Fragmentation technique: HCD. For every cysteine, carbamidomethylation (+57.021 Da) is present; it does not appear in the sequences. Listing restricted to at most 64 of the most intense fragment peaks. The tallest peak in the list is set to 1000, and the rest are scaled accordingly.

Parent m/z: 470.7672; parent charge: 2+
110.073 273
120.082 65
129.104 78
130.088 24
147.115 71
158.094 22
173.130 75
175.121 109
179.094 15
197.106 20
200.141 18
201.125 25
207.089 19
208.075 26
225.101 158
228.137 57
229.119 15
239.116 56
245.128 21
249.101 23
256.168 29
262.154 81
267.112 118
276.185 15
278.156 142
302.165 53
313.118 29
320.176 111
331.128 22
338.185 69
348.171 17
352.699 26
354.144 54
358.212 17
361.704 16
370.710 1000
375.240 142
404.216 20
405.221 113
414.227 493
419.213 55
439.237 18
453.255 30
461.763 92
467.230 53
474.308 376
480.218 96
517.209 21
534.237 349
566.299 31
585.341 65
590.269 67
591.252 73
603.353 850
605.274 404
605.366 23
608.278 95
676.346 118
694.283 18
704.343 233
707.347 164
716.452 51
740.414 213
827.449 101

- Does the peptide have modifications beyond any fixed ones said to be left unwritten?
  None to report.

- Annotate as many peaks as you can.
  y1 +R: 175.121
y2 +S: 262.154
y3 +I: 375.240
y4 +V: 474.308
y5 +E: 603.353
y6 +H: 740.414
y6++: 370.710
y7 +S: 827.449
y7++: 414.227
b2 +LS: 201.125
b3 +H: 338.185
b4 +E: 467.230
b5 +V: 566.299
y1-NH3: 158.094
y2-NH3: 245.128
y3-NH3: 358.212
y5-H2O: 585.341
y6-H2O++: 361.704
y7-H2O++: 405.221
b3-H2O: 320.176
a2: 173.130
a4: 439.237
precursor-H2O++: 461.763
SH-CO internal: 197.106
SH-H2O internal: 207.089
SH internal: 225.101
EV internal: 229.119
HE-CO internal: 239.116
HE-H2O internal: 249.101
HE internal: 267.112
SHE internal: 354.144
imm(H): 110.073

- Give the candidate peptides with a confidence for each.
  1. LSHEVISR - 99%

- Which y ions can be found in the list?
  y1, y2, y3, y4, y5, y6 and y7.

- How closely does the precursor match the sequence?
  The expected m/z is 470.7642, making the error +6.4 ppm.